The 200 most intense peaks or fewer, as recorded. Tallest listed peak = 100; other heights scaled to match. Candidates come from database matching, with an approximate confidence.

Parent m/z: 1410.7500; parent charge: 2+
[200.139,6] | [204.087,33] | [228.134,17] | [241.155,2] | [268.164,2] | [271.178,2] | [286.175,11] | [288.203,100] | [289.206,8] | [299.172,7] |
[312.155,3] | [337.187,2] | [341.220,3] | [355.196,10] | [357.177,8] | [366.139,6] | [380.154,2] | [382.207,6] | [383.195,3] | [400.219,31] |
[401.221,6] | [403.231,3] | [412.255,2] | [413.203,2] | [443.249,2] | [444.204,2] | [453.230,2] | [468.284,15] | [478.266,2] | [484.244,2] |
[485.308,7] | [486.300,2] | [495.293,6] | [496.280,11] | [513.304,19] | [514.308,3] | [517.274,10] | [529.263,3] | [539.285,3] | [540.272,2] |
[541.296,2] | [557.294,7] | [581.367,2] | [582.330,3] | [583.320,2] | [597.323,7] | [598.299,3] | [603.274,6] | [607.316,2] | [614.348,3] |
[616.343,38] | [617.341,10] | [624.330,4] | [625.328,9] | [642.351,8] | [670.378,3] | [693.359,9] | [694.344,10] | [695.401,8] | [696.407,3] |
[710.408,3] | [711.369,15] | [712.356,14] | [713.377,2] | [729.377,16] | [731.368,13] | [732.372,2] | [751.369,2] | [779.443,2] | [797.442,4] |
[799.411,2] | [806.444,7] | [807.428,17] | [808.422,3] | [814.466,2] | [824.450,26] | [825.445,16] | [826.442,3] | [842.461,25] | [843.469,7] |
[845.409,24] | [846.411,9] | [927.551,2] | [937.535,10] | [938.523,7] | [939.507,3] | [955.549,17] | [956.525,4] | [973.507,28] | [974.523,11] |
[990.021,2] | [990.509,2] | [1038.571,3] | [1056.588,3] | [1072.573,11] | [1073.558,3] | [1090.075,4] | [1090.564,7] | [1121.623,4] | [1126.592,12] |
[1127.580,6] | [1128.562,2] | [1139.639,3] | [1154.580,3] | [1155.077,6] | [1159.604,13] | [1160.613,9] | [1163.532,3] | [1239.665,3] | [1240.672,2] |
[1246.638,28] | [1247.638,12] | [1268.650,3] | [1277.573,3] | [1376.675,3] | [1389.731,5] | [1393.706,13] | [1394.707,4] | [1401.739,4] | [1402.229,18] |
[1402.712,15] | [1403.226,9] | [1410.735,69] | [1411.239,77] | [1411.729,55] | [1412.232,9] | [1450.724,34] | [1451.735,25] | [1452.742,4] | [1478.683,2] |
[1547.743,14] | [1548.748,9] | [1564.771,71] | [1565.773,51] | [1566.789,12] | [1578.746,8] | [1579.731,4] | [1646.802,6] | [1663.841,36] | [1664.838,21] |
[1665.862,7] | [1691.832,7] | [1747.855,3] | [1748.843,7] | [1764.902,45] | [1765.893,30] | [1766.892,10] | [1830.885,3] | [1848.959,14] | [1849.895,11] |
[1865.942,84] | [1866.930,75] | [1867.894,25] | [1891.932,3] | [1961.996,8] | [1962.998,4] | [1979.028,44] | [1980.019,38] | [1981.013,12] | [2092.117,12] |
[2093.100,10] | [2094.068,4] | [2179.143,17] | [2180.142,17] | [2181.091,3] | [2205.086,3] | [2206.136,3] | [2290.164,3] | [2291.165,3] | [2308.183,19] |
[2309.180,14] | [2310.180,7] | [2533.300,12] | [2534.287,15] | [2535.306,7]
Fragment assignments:
* 200.139 = int LN-28
* 228.134 = int LN
* 268.164 = b3-18
* 271.178 = y2-17
* 286.175 = b3
* 288.203 = y2
* 289.206 = y2 isotope
* 299.172 = int ALN
* 341.220 = int LNI
* 357.177 = int NIE
* 382.207 = b4-18
* 383.195 = b4-17
* 400.219 = b4
* 401.221 = b4 isotope
* 403.231 = y3
* 412.255 = int ALNI
* 443.249 = int IESL
* 485.308 = a5
* 495.293 = b5-18
* 496.280 = b5-17
* 513.304 = b5
* 514.308 = b5 isotope
* 517.274 = y4
* 614.348 = a6
* 616.343 = y5
* 617.341 = y5 isotope
* 624.330 = b6-18
* 625.328 = b6-17
* 642.351 = b6
* 711.369 = b7-18
* 712.356 = b7-17
* 729.377 = b7
* 731.368 = y6
* 732.372 = y6 isotope
* 814.466 = a8
* 824.450 = b8-18
* 842.461 = b8
* 843.469 = b8 isotope
* 845.409 = y7
* 846.411 = y7 isotope
* 927.551 = a9
* 937.535 = b9-18
* 938.523 = b9-17
* 955.549 = b9
* 973.507 = y8
* 990.021 = y18^2
* 1038.571 = b10-18
* 1056.588 = b10
* 1072.573 = y9
* 1090.075 = y20^2
* 1139.639 = b11-18
* 1154.580 = y21^2
* 1155.077 = y21^2 isotope
* 1159.604 = y10
* 1160.613 = y10 isotope
* 1246.638 = y11
* 1247.638 = y11 isotope
* 1376.675 = y12-17
* 1393.706 = y12
* 1394.707 = y12 isotope
* 1401.739 = prec-18^2
* 1402.229 = prec-17^2
* 1410.735 = prec^2
* 1411.239 = prec^2 isotope
* 1411.729 = prec^2 2nd isotope
* 1412.232 = prec^2 3rd isotope
* 1450.724 = y13
* 1451.735 = y13 isotope
* 1452.742 = y13 2nd isotope
* 1547.743 = y14-17
* 1548.748 = y14-17 isotope
* 1564.771 = y14
* 1565.773 = y14 isotope
* 1566.789 = y14 2nd isotope
* 1646.802 = y15-17
* 1663.841 = y15
* 1664.838 = y15 isotope
* 1747.855 = y16-17
* 1764.902 = y16
* 1765.893 = y16 isotope
* 1766.892 = y16 2nd isotope
* 1865.942 = y17
* 1866.930 = y17 isotope
* 1961.996 = y18-17
* 1962.998 = y18-17 isotope
* 1979.028 = y18
* 1980.019 = y18 isotope
* 1981.013 = y18 2nd isotope
* 2092.117 = y19
* 2179.143 = y20
* 2180.142 = y20 isotope
* 2290.164 = y21-18
* 2291.165 = y21-18 isotope
* 2308.183 = y21
* 2309.180 = y21 isotope
* 2310.180 = y21 2nd isotope
* 2533.300 = b24
* 2534.287 = b24 isotope
* 2535.306 = b24 2nd isotope
Leading candidate: TALNIESLITTVNGFSSVKNDVNDIR (0.90)
Mods: none; Chemical formula: C121H202N34O43; Calculated monoisotopic mass: 2819.4665 Da; Mass error: +6.7 ppm; Share of listed intensity explained: 79%; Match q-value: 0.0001; From protein: Fibrinogen C-terminal domain-containing protein (DPMN_008971, A0A9D4RXT6); Measured neutral mass: 2819.485 Da; Order not fixed by the main ion series: T1-L3, I25-R26

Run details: The sample derives from Dreissena polymorpha. Peptides were produced with trypsin as the protease. Recorded on Q Exactive HF.